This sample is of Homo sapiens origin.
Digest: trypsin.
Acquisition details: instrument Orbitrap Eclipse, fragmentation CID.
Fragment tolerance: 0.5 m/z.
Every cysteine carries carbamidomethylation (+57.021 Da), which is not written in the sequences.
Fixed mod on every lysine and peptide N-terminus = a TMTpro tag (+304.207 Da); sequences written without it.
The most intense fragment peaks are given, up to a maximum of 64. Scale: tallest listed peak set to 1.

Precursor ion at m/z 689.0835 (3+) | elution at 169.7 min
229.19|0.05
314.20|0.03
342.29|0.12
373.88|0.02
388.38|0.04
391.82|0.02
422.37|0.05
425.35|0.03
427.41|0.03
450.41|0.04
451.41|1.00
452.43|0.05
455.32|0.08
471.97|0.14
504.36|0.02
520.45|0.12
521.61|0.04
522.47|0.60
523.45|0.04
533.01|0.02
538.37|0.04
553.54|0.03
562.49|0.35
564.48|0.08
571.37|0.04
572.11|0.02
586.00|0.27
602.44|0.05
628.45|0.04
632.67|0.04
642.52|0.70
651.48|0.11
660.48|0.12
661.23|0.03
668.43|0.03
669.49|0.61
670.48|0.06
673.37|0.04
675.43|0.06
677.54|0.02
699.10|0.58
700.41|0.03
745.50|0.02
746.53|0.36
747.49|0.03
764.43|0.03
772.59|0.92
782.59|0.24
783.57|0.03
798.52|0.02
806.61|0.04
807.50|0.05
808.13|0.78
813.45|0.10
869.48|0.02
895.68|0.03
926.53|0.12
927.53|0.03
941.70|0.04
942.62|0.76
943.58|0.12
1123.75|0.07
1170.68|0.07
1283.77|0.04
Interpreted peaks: y1 +K 451.41, y2 +A 522.47, y3 +F 669.49, y4 +I 782.59, y5 +I 895.68, y7 +PM 1123.75, y7^2+ 562.49, y9^2+ +PV 660.48, b4 675.43, b5 +A 746.53, b7 +PV 942.62, b7^2+ 471.97, b8^2+ +P 520.45, b9 +M 1170.68, b9^2+ 586.00, b10 +I 1283.77, b10^2+ 642.52, b11^2+ +I 699.10, b12^2+ +F 772.59, b13^2+ +A 808.13, y3-H2O 651.48, y1 M+1 452.43, y2 M+1 523.45, y3 M+1 670.48, b5 M+1 747.49, y4 M+1 783.57, b7 M+1 943.58
Top candidate: EAGLAPVPMIIFAK (prob. 0.99)
Mods: only the fixed ones
Calculated monoisotopic mass: 2064.2303 Da
Explained intensity: 84%
Bond coverage: 9 of 13